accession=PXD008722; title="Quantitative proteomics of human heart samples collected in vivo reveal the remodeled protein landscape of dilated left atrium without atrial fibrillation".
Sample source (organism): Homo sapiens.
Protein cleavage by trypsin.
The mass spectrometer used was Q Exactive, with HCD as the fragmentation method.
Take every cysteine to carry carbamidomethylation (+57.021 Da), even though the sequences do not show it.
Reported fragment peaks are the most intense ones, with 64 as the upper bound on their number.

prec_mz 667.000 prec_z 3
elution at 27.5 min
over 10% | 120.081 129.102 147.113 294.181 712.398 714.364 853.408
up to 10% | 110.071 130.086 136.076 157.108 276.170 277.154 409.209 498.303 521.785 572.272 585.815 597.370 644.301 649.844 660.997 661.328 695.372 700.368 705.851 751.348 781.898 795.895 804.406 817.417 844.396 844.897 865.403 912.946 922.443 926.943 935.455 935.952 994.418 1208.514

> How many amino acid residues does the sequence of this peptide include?
Residue count: 16.

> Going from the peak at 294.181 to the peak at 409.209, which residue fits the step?
The distance between the peaks is 115.028, which fits the residue mass of aspartate (D), 115.027.

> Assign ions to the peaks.
y(1) +K (147.113), y(2) +F (294.181), y(3) +D (409.209), y(4) +Y (572.272), y(10) 2+ (644.301), y(12) 2+ +VD (751.348), y(14) 2+ +VE (865.403), b(4) (498.303), b(5) +V (597.370), b(6) +D (712.398), b(9) 2+ +SSR (521.785), b(10) 2+ +Q (585.815), b(11) 2+ +Q (649.844), b(12) 2+ +E (714.364), b(13) 2+ +Y (795.895), b(14) 2+ +D (853.408), b(15) 2+ +F (926.943), y(1)-H2O (129.102), y(1)-NH3 (130.086), y(2)-H2O (276.170), y(2)-NH3 (277.154), y(15)-H2O 2+ (912.946), b(6)-NH3 (695.372), b(12)-NH3 2+ (705.851), b(14)-H2O 2+ (844.396), b(14)-NH3 2+ (844.897), p-H2O 3+ (660.997), p-NH3 3+ (661.328), imm. F (120.081), imm. Y (136.076)

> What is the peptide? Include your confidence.
1. RLVEVDSSRQQEYDFK: 99%